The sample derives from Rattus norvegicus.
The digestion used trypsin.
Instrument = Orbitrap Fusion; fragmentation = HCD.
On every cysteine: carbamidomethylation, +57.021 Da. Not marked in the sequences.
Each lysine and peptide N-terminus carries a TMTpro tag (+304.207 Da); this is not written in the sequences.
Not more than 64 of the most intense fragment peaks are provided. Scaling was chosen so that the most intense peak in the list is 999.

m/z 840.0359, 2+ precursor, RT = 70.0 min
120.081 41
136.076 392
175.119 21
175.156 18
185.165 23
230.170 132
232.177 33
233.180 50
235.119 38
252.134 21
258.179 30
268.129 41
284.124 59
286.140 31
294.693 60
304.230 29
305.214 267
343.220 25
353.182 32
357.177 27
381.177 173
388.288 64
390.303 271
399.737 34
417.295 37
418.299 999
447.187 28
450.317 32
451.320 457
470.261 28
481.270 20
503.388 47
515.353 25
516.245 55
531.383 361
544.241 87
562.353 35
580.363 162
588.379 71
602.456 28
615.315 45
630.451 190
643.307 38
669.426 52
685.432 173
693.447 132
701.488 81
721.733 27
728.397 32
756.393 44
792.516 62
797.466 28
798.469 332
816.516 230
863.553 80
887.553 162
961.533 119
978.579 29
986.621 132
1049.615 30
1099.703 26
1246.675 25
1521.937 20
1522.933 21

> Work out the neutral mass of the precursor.
1678.057 Da. Working: subtract the proton mass 1.00728 from the m/z, then multiply by 2.

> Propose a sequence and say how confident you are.
LLVADAVIEK, firm

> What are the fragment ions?
418.299 = b1 | 451.320 = y1 | 531.383 = b2 | 390.303 = a1 | 305.214 = whole tag | 816.516 = b5 | 630.451 = b3 | 580.363 = y2 | 887.553 = b6 | 986.621 = b7 | 693.447 = y3 | 701.488 = b4 | 863.553 = y5 | 792.516 = y4 | 503.388 = a2 | 562.353 = y2-H2O | 286.140 = int(VAD) | 1049.615 = y7 | 978.579 = y6 | 602.456 = a3 | 357.177 = int(VADA) | 1099.703 = b8
Probable second peptide in the scan: LPPGEYVLVPSTFEPHK (3+, m/z 840.15): 515.353 = b2 | 588.379 = y2 | 669.426 = b4 | 685.432 = y3 | 798.469 = b5 | 961.533 = b6 | 1246.675 = y8